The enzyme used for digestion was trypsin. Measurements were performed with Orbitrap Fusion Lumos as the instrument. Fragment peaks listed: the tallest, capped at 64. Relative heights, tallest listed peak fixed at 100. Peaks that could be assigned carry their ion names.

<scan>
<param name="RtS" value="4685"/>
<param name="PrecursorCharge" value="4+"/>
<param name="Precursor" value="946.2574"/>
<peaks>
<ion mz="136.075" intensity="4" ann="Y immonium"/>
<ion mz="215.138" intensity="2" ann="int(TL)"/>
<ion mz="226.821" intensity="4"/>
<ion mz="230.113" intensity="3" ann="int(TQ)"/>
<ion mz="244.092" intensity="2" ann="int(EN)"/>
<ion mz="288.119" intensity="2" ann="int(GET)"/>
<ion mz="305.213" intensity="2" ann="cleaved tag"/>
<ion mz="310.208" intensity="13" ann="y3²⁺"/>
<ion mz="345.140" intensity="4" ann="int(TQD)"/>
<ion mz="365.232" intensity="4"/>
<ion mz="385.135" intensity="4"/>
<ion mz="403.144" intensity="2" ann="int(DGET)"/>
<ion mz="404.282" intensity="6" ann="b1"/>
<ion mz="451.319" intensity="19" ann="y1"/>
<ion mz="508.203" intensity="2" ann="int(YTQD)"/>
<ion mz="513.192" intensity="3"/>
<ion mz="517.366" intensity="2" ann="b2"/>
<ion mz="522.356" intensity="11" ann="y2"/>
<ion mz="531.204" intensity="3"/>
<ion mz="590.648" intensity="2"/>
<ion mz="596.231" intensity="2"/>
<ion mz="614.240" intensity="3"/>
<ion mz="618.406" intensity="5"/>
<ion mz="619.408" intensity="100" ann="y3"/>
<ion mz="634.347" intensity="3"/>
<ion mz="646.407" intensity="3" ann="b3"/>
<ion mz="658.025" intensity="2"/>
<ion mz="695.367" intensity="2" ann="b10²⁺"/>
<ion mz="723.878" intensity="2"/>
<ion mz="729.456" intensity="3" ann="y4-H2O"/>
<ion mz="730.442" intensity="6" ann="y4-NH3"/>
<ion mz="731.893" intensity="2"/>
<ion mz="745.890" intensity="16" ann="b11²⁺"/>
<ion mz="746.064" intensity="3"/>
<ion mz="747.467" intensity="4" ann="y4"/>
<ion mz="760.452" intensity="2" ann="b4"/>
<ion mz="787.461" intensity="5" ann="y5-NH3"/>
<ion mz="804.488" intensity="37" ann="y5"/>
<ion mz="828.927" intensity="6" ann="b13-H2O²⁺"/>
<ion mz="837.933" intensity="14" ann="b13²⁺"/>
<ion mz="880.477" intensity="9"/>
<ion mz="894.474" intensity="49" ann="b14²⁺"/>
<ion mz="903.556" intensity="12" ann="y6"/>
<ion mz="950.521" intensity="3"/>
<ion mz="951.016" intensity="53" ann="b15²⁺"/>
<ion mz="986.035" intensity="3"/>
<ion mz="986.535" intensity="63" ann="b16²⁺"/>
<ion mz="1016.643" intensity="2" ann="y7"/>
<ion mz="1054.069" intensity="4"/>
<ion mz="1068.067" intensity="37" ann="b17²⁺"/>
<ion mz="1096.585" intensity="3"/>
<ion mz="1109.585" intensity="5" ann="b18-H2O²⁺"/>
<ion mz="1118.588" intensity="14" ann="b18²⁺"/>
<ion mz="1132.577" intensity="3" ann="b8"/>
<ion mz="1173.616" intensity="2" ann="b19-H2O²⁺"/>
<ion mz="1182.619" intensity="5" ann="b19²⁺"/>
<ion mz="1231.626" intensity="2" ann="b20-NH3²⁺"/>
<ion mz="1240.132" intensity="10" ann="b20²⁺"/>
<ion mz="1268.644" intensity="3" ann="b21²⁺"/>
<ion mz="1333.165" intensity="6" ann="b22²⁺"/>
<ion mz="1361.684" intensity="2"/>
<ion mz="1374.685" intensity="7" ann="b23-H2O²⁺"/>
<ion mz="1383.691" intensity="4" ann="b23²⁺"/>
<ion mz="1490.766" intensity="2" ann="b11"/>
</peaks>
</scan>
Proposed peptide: [TMTpro]-VLENAEGDRTTPSIIAYTQDGETLVGQPAK[TMTpro] 99%
Mods: a TMTpro tag on the N-terminus and a TMTpro tag on K30
Calculated mass: 3781.0031 Da
Mass error: -0.7 ppm
Matched intensity: 89%